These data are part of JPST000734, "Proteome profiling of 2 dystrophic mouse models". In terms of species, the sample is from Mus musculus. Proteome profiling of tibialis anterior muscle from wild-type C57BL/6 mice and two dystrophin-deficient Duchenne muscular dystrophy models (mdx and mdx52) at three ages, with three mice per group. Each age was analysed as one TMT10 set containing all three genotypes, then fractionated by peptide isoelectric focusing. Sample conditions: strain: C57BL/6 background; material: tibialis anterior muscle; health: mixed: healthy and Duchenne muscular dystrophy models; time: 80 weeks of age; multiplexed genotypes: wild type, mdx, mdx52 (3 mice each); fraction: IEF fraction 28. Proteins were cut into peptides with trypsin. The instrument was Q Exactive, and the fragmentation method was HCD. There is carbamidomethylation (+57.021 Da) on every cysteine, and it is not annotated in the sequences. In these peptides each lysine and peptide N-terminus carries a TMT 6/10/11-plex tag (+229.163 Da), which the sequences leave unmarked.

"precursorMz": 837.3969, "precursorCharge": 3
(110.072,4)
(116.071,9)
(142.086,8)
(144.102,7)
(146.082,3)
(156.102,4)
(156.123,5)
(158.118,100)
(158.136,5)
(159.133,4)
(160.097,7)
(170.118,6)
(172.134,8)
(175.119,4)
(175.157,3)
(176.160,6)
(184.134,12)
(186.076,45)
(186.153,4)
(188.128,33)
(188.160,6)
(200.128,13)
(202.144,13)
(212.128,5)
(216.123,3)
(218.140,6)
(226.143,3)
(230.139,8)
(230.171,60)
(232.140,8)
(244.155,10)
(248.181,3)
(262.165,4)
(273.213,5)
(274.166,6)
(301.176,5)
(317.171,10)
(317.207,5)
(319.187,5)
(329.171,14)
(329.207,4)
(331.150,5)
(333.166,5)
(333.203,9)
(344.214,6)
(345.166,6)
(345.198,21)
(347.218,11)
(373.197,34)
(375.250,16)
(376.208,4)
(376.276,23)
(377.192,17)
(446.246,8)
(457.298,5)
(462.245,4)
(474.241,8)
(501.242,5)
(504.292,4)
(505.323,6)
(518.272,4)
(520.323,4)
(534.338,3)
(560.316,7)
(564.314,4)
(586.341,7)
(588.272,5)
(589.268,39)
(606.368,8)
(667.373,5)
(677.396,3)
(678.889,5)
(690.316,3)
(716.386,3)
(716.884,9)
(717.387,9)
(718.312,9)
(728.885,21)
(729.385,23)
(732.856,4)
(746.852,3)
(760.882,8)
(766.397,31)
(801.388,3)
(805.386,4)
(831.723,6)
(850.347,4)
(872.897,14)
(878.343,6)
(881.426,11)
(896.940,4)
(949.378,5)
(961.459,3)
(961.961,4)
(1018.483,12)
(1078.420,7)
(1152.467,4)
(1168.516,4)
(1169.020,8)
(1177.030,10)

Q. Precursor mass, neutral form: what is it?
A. Multiplying (m/z − 1.00728) by 3 gives a neutral mass of 2509.169 Da.

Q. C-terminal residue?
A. The residue is lysine (K).

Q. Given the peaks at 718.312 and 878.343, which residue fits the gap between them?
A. Subtraction gives 160.031, which matches the residue mass of cysteine (C) with carbamidomethylation (160.031).

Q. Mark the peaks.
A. 376.276 = y1 +K; 505.323 = y2 +E; 606.368 = y3 +T; 766.397 = y4 +C; 881.426 = y5 +D; 1018.483 = y6 +H; 716.884 = y8²⁺ +GK; 896.940 = y11²⁺ +CAE; 961.459 = y12²⁺ +E; 345.198 = b1 +D; 474.241 = b2 +E; 589.268 = b3 +D; 718.312 = b4 +E; 878.343 = b5 +C; 949.378 = b6 +A; 1078.420 = b7 +E; 746.852 = b9²⁺ +GK; 872.897 = b11²⁺ +HD; 244.155 = y2-H2O²⁺; 446.246 = a2; 690.316 = a4; 850.347 = a5; 831.723 = prec-NH3³⁺; 667.373 = int GKHD; 110.072 = H immonium; 230.171 = tag ion; 717.387 = y8²⁺ 13C; 961.961 = y12²⁺ 13C

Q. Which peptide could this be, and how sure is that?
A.
1) DEDECAEGKHDCTEK: 99%

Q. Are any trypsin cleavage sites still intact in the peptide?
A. Yes, 1; the enzyme did not cut after K9.

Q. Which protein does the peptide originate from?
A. Fibrillin-1 (Fbn1, Q61554), residues 2249 to 2263.

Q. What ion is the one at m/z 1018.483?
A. m/z 1018.483 is identified as y6, representing the last 6 residues (HDCTEK), charge 1+.